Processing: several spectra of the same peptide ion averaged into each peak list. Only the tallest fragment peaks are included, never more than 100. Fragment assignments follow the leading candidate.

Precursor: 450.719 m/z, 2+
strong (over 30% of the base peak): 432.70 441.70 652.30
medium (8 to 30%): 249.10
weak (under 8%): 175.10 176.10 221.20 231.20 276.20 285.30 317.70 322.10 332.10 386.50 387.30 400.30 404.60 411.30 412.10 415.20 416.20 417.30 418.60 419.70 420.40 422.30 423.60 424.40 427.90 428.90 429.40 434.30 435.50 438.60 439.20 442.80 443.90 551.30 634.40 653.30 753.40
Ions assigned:
ion	m/z
y4	422.30
y5 +E	551.30
y5(2+)	276.20
y6 +T	652.30
y7 +T	753.40
b2 +FT	249.10
b6	653.30
y6-H2O	634.40
a2	221.20
precursor-H2O(2+)	441.70
Assignment: FTTESSTK (prob. 0.99)
Modified residues: none
Taxon: Schizosaccharomyces pombe
Residues whose order the peaks leave open: T7-K8

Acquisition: This sample is of Schizosaccharomyces pombe origin. Spectra were acquired by CID fragmentation. MS2 resolution: low (0.5 m/z tolerance).